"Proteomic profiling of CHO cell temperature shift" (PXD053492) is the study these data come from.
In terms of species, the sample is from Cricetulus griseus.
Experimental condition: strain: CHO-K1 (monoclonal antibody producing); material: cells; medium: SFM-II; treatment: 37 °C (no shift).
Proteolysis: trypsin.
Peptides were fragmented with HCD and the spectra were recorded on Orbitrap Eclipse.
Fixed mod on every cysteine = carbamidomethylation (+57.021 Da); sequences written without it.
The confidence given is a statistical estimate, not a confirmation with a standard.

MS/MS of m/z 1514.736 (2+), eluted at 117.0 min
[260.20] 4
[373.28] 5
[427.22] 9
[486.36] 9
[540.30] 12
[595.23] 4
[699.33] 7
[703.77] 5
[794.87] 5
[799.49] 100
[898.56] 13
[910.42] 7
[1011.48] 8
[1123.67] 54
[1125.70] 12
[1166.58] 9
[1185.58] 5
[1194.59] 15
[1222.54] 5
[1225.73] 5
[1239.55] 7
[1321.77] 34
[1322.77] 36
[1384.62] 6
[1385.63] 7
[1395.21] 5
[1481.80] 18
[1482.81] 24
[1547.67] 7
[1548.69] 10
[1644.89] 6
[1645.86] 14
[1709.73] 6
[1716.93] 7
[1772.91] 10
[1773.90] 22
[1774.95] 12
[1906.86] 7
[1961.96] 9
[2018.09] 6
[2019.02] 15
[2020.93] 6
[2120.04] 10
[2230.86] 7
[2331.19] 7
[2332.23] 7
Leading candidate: LLDGDQGPNTGGMGAYCPTPQVPTDLLLK
Chance of being right: 0.90
Modified residues: only the fixed ones
Monoisotopic mass: 3027.4682 Da
Bond coverage: 13 of 28
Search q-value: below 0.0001
Precursor neutral mass: 3027.457 Da
Order not fixed by the main ion series: L1-G7, P8-N9, G11-M13, G14-A15, P18-T19, P20-Q21, P23-D25, L28-K29
Labelled peaks:
[260.20] 4 (y2)
[373.28] 5 (y3)
[427.22] 9 (int PTDL)
[486.36] 9 (y4)
[540.30] 12 (int PTDLL)
[595.23] 4 (unassigned)
[699.33] 7 (b7)
[703.77] 5 (unassigned)
[794.87] 5 (unassigned)
[799.49] 100 (y7)
[898.56] 13 (y8)
[910.42] 7 (b9)
[1011.48] 8 (b10)
[1123.67] 54 (y10)
[1125.70] 12 (unassigned)
[1166.58] 9 (unassigned)
[1185.58] 5 (y23-NH3++)
[1194.59] 15 (unassigned)
[1222.54] 5 (unassigned)
[1225.73] 5 (unassigned)
[1239.55] 7 (b13-NH3)
[1321.77] 34 (y12)
[1322.77] 36 (y12 M+1)
[1384.62] 6 (b15)
[1385.63] 7 (b15 M+1)
[1395.21] 5 (unassigned)
[1481.80] 18 (y13)
[1482.81] 24 (y13 M+1)
[1547.67] 7 (b16)
[1548.69] 10 (b16 M+1)
[1644.89] 6 (y14)
[1645.86] 14 (unassigned)
[1709.73] 6 (unassigned)
[1716.93] 7 (unassigned)
[1772.91] 10 (y16)
[1773.90] 22 (unassigned)
[1774.95] 12 (unassigned)
[1906.86] 7 (unassigned)
[1961.96] 9 (unassigned)
[2018.09] 6 (unassigned)
[2019.02] 15 (unassigned)
[2020.93] 6 (unassigned)
[2120.04] 10 (unassigned)
[2230.86] 7 (unassigned)
[2331.19] 7 (unassigned)
[2332.23] 7 (unassigned)